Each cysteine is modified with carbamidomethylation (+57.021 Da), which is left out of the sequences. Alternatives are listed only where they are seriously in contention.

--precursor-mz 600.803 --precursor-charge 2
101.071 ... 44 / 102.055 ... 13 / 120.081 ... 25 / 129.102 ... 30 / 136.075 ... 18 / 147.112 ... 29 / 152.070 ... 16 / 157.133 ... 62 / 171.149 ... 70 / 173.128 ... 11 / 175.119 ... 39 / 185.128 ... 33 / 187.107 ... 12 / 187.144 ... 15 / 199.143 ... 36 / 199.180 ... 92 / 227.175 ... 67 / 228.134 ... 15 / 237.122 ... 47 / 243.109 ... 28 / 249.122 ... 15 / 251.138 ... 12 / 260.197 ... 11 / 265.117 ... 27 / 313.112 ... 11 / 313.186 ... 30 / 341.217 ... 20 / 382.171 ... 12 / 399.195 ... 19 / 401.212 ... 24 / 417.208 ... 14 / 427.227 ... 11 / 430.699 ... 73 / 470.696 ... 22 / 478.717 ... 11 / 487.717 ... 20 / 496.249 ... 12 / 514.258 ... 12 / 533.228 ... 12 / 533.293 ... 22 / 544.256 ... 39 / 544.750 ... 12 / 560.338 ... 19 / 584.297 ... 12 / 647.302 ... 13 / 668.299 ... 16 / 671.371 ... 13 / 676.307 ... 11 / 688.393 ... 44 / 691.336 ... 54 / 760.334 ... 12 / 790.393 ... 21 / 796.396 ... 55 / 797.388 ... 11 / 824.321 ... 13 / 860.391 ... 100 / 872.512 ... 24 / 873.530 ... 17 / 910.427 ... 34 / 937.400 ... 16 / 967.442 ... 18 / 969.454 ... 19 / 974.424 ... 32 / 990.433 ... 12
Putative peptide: LLNPSQM[Oxidation]PER
Match confidence: near certain, 99%
PTMs: oxidation on M7 | Elemental formula: C50H85N15O17S | Monoisotopic mass: 1199.5969 Da | Backbone bonds with an ion: 7 of 9 | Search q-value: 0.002 | From protein: prolycopene isomerase (Mp_5g24430, A0AAF6BLT6) | Residues: 385-394 | Taxon: Marchantia polymorpha | Neutral mass: 1199.591 Da | Residues whose order the peaks leave open: Q6-M7, P8-E9
Peaks accounted for:
101.071 ... 44 = imm. Q / 102.055 ... 13 = imm. E / 120.081 ... 25 = unassigned / 129.102 ... 30 = unassigned / 136.075 ... 18 = unassigned / 147.112 ... 29 = unassigned / 152.070 ... 16 = unassigned / 157.133 ... 62 = unassigned / 171.149 ... 70 = unassigned / 173.128 ... 11 = unassigned / 175.119 ... 39 = y1 / 185.128 ... 33 = unassigned / 187.107 ... 12 = unassigned / 187.144 ... 15 = unassigned / 199.143 ... 36 = unassigned / 199.180 ... 92 = a2 / 227.175 ... 67 = b2 / 228.134 ... 15 = unassigned / 237.122 ... 47 = unassigned / 243.109 ... 28 = unassigned / 249.122 ... 15 = unassigned / 251.138 ... 12 = unassigned / 260.197 ... 11 = unassigned / 265.117 ... 27 = unassigned / 313.112 ... 11 = unassigned / 313.186 ... 30 = unassigned / 341.217 ... 20 = b3 / 382.171 ... 12 = y6++ / 399.195 ... 19 = unassigned / 401.212 ... 24 = y3 / 417.208 ... 14 = unassigned / 427.227 ... 11 = unassigned / 430.699 ... 73 = y7++ / 470.696 ... 22 = unassigned / 478.717 ... 11 = y8-H2O++ / 487.717 ... 20 = y8++ / 496.249 ... 12 = unassigned / 514.258 ... 12 = unassigned / 533.228 ... 12 = unassigned / 533.293 ... 22 = unassigned / 544.256 ... 39 = y9++ / 544.750 ... 12 = unassigned / 560.338 ... 19 = unassigned / 584.297 ... 12 = unassigned / 647.302 ... 13 = unassigned / 668.299 ... 16 = unassigned / 671.371 ... 13 = unassigned / 676.307 ... 11 = y5 / 688.393 ... 44 = unassigned / 691.336 ... 54 = unassigned / 760.334 ... 12 = unassigned / 790.393 ... 21 = unassigned / 796.396 ... 55 = y7-CH4SO / 797.388 ... 11 = unassigned / 824.321 ... 13 = unassigned / 860.391 ... 100 = y7 / 872.512 ... 24 = unassigned / 873.530 ... 17 = unassigned / 910.427 ... 34 = unassigned / 937.400 ... 16 = unassigned / 967.442 ... 18 = unassigned / 969.454 ... 19 = unassigned / 974.424 ... 32 = y8 / 990.433 ... 12 = unassigned

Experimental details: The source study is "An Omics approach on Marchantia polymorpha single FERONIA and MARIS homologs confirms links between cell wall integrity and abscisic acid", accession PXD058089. Source species: Marchantia polymorpha. Sample details: run type: fraction series; material: thallus with rhizoids; pooled conditions: Tak-1, Tak-2, Mpfer-1, Mpmri-1; extract: strong cation exchange fractionation; fraction: SCX fraction 5. Digestion protease: trypsin. Spectra were acquired by HCD fragmentation; the instrument was Q Exactive Plus.